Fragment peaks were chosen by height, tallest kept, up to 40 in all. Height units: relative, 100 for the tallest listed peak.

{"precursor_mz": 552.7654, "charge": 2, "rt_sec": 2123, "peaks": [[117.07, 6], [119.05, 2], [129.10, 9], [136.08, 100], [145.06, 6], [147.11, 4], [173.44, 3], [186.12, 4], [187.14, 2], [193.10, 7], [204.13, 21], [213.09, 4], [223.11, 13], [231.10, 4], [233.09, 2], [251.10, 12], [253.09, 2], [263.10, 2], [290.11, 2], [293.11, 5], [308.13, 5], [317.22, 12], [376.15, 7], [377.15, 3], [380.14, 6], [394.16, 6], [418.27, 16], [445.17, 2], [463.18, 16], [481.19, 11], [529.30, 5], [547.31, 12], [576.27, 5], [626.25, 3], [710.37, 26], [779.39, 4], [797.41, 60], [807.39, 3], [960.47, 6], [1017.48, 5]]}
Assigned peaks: 117.07: a_2 | 129.10: y_1-H2O | 136.08: imm. Y | 145.06: b_2 | 147.11: y_1 | 186.12: y_2-H2O | 204.13: y_2 | 213.09: int ET-H2O | 223.11: int YS-CO | 231.10: int ET | 233.09: int YS-H2O | 251.10: int YS | 290.11: b_3-H2O | 293.11: int YE | 308.13: b_3 | 317.22: y_3 | 376.15: int YET-H2O | 377.15: b_4-H2O | 380.14: int SYE | 394.16: int YET | 418.27: y_4 | 481.19: int SYET | 529.30: y_5-H2O | 547.31: y_5 | 710.37: y_6 | 779.39: y_7-H2O | 797.41: y_7 | 960.47: y_8 | 1017.48: y_9
Assignment: SGYSYETIGK
Est. probability: 0.99
Formula: C49H73N11O18
Mass error: +2.5 ppm
Intensity explained: 89%
Protein: Microtubule-associated protein 1B (MAP1B, P46821)
Precursor neutral mass: 1103.516 Da
Stretches of unproven order: none

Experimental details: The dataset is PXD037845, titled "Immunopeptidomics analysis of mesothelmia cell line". Sample organism: Homo sapiens. Data were acquired on peptides that had not been treated with a protease. The instrument in this experiment was Orbitrap Fusion.